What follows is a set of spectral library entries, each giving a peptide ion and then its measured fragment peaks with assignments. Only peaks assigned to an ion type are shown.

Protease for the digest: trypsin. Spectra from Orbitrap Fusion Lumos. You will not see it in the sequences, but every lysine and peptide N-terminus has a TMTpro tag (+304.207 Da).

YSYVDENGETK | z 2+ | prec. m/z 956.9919
305.214 <57> <tag ion>
440.281 <57> <a1>
451.320 <63> <y1>
468.278 <100> <b1>
552.367 <78> <y2>
555.309 <42> <b2>
690.376 <25> <a3>
718.371 <54> <b3>
738.431 <49> <y4>
817.444 <49> <b4>
852.478 <48> <y5>
932.467 <78> <b5>
948.485 <59> <parent-NH3^2>
981.518 <60> <y6>
1061.508 <35> <b6>
1096.544 <63> <y7>
1195.613 <43> <y8>
1361.614 <33> <b9>
1445.708 <38> <y10>
Reliability: secure, 99%

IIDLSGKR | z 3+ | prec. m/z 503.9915
175.119 <24> <y1>
305.214 <11> <tag ion>
390.304 <14> <a1>
418.298 <24> <b1>
432.782 <100> <y5^2>
531.382 <8> <b2>
646.408 <56> <b3>
734.450 <10> <y4-NH3>
1092.671 <13> <y7>
Reliability: probable, 95%

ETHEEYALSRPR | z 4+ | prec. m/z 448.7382
110.071 <80> <imm H>
136.076 <23> <imm Y>
231.097 <9> <internal-EE-CO>
239.114 <11> <internal-TH>
255.144 <8> <y2-NH3>
259.092 <15> <internal-EE>
267.109 <7> <internal-HE>
272.172 <19> <y2>
305.214 <12> <tag ion>
314.698 <8> <y5^2>
336.685 <18> <b3^2>
350.217 <12> <y6^2>
419.882 <27> <y10^3>
431.748 <39> <y7^2>
434.257 <63> <b1>
465.727 <26> <b5^2>
496.269 <47> <y8^2>
498.277 <43> <y4-NH3>
507.309 <13> <a2>
517.293 <18> <b2-H2O>
535.305 <63> <b2>
551.785 <19> <y9-H2O^2>
560.790 <100> <y9^2>
611.362 <21> <y5-NH3>
620.808 <7> <y10-NH3^2>
628.389 <8> <y5>
629.321 <23> <y10^2>
679.844 <23> <y11^2>
682.399 <22> <y6-NH3>
699.427 <9> <y6>
845.465 <10> <y7-NH3>
Reliability: secure, 99%

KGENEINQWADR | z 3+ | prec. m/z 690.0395
175.118 <100> <y1>
305.215 <28> <tag ion>
329.158 <26> <y5-H2O^2>
583.834 <52> <b5^2>
640.383 <32> <b6^2>
684.365 <35> <parent-NH3^3>
697.401 <73> <b7^2>
761.431 <63> <b8^2>
772.335 <29> <y6-NH3>
789.356 <26> <y6>
902.449 <41> <y7>
1331.601 <54> <y11>
1761.937 <27> <b10-NH3>
Reliability: secure, 99%